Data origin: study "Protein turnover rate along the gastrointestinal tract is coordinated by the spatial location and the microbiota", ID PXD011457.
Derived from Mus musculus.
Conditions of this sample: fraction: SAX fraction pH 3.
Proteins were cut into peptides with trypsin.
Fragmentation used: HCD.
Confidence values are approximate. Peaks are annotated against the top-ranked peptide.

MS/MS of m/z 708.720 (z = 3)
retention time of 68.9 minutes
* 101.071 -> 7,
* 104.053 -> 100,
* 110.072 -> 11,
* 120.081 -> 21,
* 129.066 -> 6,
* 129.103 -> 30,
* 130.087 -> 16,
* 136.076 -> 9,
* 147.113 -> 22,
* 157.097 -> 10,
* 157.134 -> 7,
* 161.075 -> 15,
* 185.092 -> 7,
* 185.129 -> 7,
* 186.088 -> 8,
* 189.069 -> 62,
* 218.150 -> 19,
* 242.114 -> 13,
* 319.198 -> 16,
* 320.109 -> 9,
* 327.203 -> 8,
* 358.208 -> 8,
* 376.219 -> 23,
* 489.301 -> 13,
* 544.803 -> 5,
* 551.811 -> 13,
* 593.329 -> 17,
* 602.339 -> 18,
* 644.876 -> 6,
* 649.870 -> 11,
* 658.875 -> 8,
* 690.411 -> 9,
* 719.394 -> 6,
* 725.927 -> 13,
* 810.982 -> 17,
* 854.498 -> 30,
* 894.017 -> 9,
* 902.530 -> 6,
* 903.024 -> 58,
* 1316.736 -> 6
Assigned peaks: 147.113 -> y1 +K, 218.150 -> y2 +A, 319.198 -> y3 +T, 376.219 -> y4 +G, 489.301 -> y5 +L, 902.530 -> y9, 690.411 -> y13++, 725.927 -> y14++ +A, 810.982 -> y16++ +GL, 854.498 -> y17++ +S, 903.024 -> y18++ +P, 189.069 -> b2 +MG, 320.109 -> b3 +M, 129.103 -> y1-H2O, 130.087 -> y1-NH3, 358.208 -> y4-H2O, 894.017 -> y18-H2O++, 161.075 -> a2, 157.097 -> internal-PS-CO, 157.134 -> internal-LA-CO, 185.092 -> internal-PS, 185.129 -> internal-LA, 242.114 -> internal-PSG, 101.071 -> imm. Q, 104.053 -> imm. M, 110.072 -> imm. H
Ranked matches:
- MGMPSGLAHRIAAQTLLGTAK [99%]
Calculated monoisotopic mass: 2123.1343 Da; Intensity explained: 79%; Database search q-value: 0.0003; Observed mass: 2123.138 Da